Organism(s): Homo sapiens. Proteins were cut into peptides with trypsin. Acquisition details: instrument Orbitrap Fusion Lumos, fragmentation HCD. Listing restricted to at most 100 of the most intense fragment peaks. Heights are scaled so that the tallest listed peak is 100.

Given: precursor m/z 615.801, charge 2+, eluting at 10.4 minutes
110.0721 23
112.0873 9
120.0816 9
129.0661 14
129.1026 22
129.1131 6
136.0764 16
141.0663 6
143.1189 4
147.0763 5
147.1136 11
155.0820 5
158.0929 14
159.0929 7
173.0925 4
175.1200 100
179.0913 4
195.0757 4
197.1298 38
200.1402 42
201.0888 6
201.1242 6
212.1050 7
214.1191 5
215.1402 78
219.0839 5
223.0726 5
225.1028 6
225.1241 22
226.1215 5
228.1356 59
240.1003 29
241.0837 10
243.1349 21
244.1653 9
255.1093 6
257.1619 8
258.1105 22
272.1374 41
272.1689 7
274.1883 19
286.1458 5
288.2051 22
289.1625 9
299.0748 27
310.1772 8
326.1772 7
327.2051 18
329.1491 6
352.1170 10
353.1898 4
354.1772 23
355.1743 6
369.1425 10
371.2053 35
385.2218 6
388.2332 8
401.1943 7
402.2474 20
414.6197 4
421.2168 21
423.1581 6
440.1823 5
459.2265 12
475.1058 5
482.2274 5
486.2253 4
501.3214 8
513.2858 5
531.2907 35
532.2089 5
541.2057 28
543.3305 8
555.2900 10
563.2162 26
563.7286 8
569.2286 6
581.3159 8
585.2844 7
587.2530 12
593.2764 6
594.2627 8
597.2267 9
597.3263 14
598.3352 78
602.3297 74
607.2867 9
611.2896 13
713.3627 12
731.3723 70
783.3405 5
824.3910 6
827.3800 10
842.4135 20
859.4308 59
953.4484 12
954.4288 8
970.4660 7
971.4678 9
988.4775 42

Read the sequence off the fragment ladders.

Neutral mass 1229.587 Da (precursor m/z 615.801, 2+).

The y-ion series, read from the C-terminus, with a start of 19.018 (water plus a proton):
y1 175.1200: +156.1022 = R
y2 274.1883: +99.0683 = V
y3 402.2474: +128.0591 = Q
y4 531.2907: +129.0433 = E
y5 602.3297: +71.0390 = A
y6 731.3723: +129.0426 = E
y7 859.4308: +128.0585 = Q
y8 988.4775: +129.0467 = E
Gap between the last y ion and the whole peptide (MH+): 242.12 = a gap, perhaps E + L/I, or N + Q

The steps fix [gap 242.12]EQEAEQVR, where a mass stands for residues that they leave open.

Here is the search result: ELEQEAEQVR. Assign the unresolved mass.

242.12 Da is EL, whose residues add up to 242.127.
Peptide mass: 1229.589 Da (calculated).

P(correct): 99%
Peak annotations:
| m/z | ion |
|---|---|
| 175.1200 | y1+ |
| 215.1402 | a2+ |
| 602.3297 | y5+ |
| 731.3723 | y6+ |
| 859.4308 | y7+ |
| 988.4775 | y8+ |
| 531.2907 | y4+ |
| 225.1241 | b2-H2O+ |
| 243.1349 | b2+ |
| 421.2168 | y7-H2O++ |
| 402.2474 | y3+ |
| 274.1883 | y2+ |
| 158.0929 | y1-NH3+ |
| 713.3627 | y6-H2O+ |
| 112.0873 | imm R-NH3 |
| 971.4678 | y8-H2O+ isotope |
| 607.2867 | prec-NH3++ |
| 257.1619 | y2-NH3+ |
| 970.4660 | y8-H2O+ |
| 329.1491 | QEA internal |
| 385.2218 | y3-NH3+ |
| 129.1131 | imm R |
| 513.2858 | y4-H2O+ |
| 482.2274 | b4-H2O+ |
| 486.2253 | y8-NH3++ |